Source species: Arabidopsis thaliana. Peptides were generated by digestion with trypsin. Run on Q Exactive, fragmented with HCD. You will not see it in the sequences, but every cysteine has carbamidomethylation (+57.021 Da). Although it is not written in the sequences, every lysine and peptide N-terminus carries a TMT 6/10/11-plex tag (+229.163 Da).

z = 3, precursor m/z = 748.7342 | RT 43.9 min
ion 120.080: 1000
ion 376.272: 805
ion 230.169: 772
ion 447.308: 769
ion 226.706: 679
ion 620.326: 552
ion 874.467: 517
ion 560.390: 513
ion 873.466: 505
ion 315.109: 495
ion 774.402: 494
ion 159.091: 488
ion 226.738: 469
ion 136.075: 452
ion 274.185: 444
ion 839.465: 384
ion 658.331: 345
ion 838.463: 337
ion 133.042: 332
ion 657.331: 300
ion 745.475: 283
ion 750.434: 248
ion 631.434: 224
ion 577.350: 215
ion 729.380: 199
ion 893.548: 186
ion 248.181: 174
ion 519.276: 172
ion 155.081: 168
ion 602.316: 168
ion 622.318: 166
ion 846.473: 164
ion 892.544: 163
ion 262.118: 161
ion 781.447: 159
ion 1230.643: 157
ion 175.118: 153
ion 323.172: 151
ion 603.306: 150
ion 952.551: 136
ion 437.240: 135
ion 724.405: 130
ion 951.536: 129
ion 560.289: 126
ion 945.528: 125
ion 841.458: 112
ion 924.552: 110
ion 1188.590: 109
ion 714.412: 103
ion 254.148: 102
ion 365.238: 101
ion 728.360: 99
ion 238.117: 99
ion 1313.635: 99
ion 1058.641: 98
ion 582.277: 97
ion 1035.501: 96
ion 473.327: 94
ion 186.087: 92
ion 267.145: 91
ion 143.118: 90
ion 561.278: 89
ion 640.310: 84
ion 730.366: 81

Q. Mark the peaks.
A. 376.27 y1 +K, 447.31 y2 +A, 560.39 y3 +L, 631.43 y4 +A, 745.48 y5 +N, 892.54 y6 +F, 519.28 b3 +MAS, 620.33 b4 +T, 774.40 b6 +PG, 873.47 b7 +V, 602.32 b4-H2O, 254.15 internal PGV, 120.08 imm F, 133.04 imm C(cam), 230.17 intact tag, 874.47 b7 M+1, 893.55 y6 M+1

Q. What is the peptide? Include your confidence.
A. MASTPGVCATFFNALAK
Chance of being right: 0.99
Competing matches: -

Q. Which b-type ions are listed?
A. b3, b4, b6 and b7.

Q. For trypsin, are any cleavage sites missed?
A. There are none.

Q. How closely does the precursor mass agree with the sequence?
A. Calc. m/z 748.7356, error -1.8 ppm.

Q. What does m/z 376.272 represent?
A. The m/z 376.272 peak is y1, meaning the last residue (K), charge 1+.